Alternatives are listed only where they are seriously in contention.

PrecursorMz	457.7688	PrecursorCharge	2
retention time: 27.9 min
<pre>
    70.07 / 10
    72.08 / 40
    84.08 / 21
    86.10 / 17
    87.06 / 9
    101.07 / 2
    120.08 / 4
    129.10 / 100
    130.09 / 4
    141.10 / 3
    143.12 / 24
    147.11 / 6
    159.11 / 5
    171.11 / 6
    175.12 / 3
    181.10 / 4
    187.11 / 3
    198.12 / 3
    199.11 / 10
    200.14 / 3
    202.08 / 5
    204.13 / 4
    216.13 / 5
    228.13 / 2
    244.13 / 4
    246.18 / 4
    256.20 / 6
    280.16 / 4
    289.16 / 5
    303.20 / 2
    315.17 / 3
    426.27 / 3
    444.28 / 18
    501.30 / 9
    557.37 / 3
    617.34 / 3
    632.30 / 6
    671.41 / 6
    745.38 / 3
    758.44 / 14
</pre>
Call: [+57.0215]-VSNLPTVK - 0.90
Modified residues: carbamidomethylation on the N-terminus; Share of listed intensity explained: 76%; Neutral mass: 913.523 Da
Annotated peaks:
<pre>
    70.07 / 10 <P immonium>
    72.08 / 40 <V immonium>
    84.08 / 21 <K-NH3 immonium>
    86.10 / 17 <L/I immonium>
    87.06 / 9 <N immonium>
    101.07 / 2 <?>
    120.08 / 4 <?>
    129.10 / 100 <a1>
    130.09 / 4 <y1-NH3>
    141.10 / 3 <?>
    143.12 / 24 <?>
    147.11 / 6 <y1>
    159.11 / 5 <?>
    171.11 / 6 <internal-PT-CO>
    175.12 / 3 <?>
    181.10 / 4 <internal-PT-H2O>
    187.11 / 3 <?>
    198.12 / 3 <?>
    199.11 / 10 <internal-PT>
    200.14 / 3 <internal-NL-CO>
    202.08 / 5 <internal-SN>
    204.13 / 4 <?>
    216.13 / 5 <a2>
    228.13 / 2 <internal-NL>
    244.13 / 4 <b2>
    246.18 / 4 <y2>
    256.20 / 6 <?>
    280.16 / 4 <?>
    289.16 / 5 <?>
    303.20 / 2 <?>
    315.17 / 3 <internal-SNL>
    426.27 / 3 <y4-H2O>
    444.28 / 18 <y4>
    501.30 / 9 <?>
    557.37 / 3 <y5>
    617.34 / 3 <?>
    632.30 / 6 <?>
    671.41 / 6 <y6>
    745.38 / 3 <?>
    758.44 / 14 <y7>
</pre>

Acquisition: Sample conditions: material: liver. Digestion of the proteins employed trypsin. Fragmentation was carried out by HCD.